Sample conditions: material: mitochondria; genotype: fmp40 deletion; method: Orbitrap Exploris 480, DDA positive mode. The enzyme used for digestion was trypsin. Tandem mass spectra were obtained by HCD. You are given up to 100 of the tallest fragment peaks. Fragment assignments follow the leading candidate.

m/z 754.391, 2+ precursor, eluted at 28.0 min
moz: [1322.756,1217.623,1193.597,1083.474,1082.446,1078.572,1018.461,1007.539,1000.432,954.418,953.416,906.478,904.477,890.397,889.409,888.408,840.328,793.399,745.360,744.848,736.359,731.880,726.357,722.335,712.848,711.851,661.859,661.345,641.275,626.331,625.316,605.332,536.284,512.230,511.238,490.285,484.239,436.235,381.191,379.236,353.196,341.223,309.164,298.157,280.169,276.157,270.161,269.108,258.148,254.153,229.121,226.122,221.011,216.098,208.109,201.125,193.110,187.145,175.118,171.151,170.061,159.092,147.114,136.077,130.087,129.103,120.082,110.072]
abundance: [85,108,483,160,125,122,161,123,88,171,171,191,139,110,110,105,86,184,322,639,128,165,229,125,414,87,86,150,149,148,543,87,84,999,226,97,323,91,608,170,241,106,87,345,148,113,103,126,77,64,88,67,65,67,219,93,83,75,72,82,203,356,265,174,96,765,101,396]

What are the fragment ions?
147.114 → y1 +K
276.157 → y2 +E
490.285 → y4 +TL
793.399 → y7 +SSE
906.478 → y8 +L
1007.539 → y9 +T
1078.572 → y10 +A
1193.597 → y11 +D
661.345 → y12²⁺ +K
129.103 → y1-H2O
130.087 → y1-NH3
258.148 → y2-H2O
298.157 → b2-NH3
159.092 → imm(W)

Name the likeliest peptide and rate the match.
* WKDATLSSETLEK, 0.99

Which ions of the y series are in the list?
y1, y2, y4, y7, y8, y9, y10, y11 and y12.

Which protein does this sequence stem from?
Succinate dehydrogenase assembly factor 3, mitochondrial (SDH7, Q04401), residues 84 to 96.

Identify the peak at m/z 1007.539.
Identity of m/z 1007.539: y9 - the last 9 residues (TLSSETLEK), charge 1+.

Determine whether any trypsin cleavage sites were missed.
The number of missed sites is 1: after K2.